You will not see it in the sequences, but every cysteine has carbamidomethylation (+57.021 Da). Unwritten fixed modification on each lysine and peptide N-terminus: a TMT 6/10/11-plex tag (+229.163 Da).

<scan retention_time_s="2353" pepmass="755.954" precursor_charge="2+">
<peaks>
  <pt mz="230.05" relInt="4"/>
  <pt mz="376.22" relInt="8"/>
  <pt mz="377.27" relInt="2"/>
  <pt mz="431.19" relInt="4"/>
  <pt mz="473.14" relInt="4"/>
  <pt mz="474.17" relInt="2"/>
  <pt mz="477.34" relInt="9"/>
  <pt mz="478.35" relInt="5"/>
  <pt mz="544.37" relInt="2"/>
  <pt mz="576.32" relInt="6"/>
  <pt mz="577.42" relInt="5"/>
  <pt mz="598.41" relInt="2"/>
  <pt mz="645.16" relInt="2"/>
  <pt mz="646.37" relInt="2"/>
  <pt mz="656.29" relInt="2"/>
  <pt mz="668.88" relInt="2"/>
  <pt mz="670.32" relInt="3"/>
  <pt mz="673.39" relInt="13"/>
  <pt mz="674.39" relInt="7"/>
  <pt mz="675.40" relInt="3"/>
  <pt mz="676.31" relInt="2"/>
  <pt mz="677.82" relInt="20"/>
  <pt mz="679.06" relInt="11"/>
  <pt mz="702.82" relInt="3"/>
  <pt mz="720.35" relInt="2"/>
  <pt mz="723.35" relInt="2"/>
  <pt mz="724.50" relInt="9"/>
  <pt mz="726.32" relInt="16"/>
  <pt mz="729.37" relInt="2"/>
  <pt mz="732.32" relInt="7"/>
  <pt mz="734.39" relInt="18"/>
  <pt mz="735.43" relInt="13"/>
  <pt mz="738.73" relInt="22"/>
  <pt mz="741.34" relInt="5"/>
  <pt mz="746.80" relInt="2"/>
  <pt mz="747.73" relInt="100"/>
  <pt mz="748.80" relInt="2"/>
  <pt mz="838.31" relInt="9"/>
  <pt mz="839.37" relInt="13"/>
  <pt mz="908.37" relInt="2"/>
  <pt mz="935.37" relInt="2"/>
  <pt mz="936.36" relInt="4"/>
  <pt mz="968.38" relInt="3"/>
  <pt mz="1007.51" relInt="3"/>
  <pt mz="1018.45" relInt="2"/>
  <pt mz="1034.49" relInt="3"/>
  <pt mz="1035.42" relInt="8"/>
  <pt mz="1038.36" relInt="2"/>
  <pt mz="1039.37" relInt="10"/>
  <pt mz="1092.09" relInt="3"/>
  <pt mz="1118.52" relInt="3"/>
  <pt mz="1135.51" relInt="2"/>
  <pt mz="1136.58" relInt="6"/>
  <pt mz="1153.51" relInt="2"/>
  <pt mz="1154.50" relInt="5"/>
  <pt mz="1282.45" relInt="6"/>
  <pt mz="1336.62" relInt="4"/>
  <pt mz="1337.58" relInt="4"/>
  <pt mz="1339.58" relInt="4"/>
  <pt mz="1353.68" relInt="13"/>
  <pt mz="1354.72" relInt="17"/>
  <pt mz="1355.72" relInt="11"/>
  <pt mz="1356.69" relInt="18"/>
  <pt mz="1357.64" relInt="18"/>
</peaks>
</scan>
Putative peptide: SRAEYVVTK
Estimated confidence: 0.99
Close rivals: nothing close
Explained intensity: 34%; Cleavages seen: 6 of 8; Source protein: NADH dehydrogenase [ubiquinone] iron-sulfur protein 7, mitochondrial (Ndufs7, Q9DC70); Location: 69-77; Taxon: Mus musculus; Order not shown by the fragments: S1-R2, Y5-V6
Assignments:
| m/z | ion |
|---|---|
| 376.22 | y1 |
| 377.27 | y1 M+1 |
| 473.14 | b2 |
| 477.34 | y2 |
| 544.37 | b3 |
| 576.32 | y3 |
| 656.29 | b4-NH3 |
| 673.39 | b4 |
| 674.39 | b4 M+1 |
| 747.73 | parent-NH3²⁺ |
| 838.31 | y5 |
| 935.37 | b6 |
| 1034.49 | b7 |
| 1118.52 | b8-NH3 |
| 1135.51 | b8 |

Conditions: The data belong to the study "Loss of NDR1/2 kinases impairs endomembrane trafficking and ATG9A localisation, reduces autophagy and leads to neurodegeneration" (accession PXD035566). Source organism: Mus musculus. Sample details: strain: C57BL/6J background; material: hippocampus; time: postnatal day 20; extract: total proteome (phospho-enrichment flow-through), high-pH reversed-phase fraction; tmt mix: 5 control and 5 Ndr1/2 double knockout hippocampi; fraction: high-pH fraction 4. The proteins underwent trypsin digestion. MS2 spectra: CID, acquired on Orbitrap Eclipse. Fragment m/z values are accurate only to about 0.5.